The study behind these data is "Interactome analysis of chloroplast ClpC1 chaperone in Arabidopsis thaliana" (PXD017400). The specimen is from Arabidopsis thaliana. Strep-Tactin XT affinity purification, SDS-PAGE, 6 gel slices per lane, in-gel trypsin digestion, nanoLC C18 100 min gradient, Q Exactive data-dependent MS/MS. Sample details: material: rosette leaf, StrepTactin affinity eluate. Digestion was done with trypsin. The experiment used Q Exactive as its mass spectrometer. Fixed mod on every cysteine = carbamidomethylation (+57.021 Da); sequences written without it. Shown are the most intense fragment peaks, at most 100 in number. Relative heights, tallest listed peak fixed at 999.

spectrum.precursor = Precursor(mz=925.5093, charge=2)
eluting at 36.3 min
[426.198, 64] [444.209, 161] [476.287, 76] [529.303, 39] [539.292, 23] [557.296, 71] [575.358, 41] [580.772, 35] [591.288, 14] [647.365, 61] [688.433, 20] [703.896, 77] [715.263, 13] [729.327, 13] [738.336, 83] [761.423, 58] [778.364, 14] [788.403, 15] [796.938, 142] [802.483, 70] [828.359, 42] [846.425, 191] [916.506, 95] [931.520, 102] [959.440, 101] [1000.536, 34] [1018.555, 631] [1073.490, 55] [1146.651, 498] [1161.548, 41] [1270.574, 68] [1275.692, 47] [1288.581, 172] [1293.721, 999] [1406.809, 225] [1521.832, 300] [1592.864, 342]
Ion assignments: 1293.721 y11, 1018.555 y9, 1146.651 y10, 1592.864 y14, 1521.832 y13, 1406.809 y12, 444.209 b5, 796.938 y14 2+, 931.520 y8, 916.506 precursor-H2O 2+, 703.896 y12 2+, 476.287 y4, 557.296 b6, 802.483 y7, 426.198 b5-H2O, 647.365 y11 2+, 761.423 y13 2+, 1275.692 y11-H2O, 575.358 y5, 529.303 a6, 1000.536 y9-H2O, 539.292 b6-H2O, 688.433 y6
Interpretation: SAVADIFKSENLVTLSR
Estimated confidence: firm
Other candidates: -
Modifications: none
Precursor error: +5.1 ppm
Share of listed intensity explained: 83%
Bond coverage: 11 of 16
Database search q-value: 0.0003
Residues the ladder does not order: S1-V3, T14-R17